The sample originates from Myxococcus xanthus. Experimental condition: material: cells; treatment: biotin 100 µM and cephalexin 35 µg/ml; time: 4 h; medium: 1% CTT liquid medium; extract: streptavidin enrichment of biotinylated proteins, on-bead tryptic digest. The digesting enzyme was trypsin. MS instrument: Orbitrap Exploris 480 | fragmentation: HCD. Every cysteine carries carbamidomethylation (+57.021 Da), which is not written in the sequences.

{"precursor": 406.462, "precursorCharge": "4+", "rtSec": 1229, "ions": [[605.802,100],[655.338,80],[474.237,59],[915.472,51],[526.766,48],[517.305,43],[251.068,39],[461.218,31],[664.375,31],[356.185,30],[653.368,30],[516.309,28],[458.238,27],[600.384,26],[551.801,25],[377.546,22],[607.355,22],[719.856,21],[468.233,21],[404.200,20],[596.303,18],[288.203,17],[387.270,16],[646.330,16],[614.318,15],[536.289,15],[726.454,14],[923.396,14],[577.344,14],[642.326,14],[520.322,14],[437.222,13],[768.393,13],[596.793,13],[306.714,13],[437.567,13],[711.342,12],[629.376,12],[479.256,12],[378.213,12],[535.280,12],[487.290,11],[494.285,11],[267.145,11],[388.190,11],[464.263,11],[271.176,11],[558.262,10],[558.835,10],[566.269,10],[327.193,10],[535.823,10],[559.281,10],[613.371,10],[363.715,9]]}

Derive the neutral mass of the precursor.
1621.819 Da, found by subtracting 1.00728 from the m/z and multiplying the difference by 4.

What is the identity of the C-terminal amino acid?
Arginine, i.e. R.

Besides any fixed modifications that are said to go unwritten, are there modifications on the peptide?
No reportable modification.

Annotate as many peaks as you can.
y2 +LR: 288.20
y3 +V: 387.27
y4 +E: 516.31
y5 +H: 653.37
y5++: 327.19
y6 +D: 768.39
y7 +F: 915.47
y7++: 458.24
y8++ +H: 526.77
y10++ +GT: 605.80
y10+++: 404.20
y11++ +V: 655.34
y11+++: 437.22
y12++ +E: 719.86
y2-NH3: 271.18
y10-H2O++: 596.79
y11-H2O++: 646.33
y12-NH3++: 711.34

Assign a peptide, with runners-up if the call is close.
LAEVGTHFDHEVLR 99%

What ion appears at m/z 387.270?
The ion y3 gives the peak at m/z 387.270; it corresponds to the last 3 residues (VLR), charge 1+.

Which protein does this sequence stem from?
histidine kinase (HNV28_12560, A0A7Y4IHB7), residues 1919 to 1932.

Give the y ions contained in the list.
y2, y3, y4, y5, y6, y7, y8, y10, y11 and y12.

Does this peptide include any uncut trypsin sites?
Missed cleavages: none.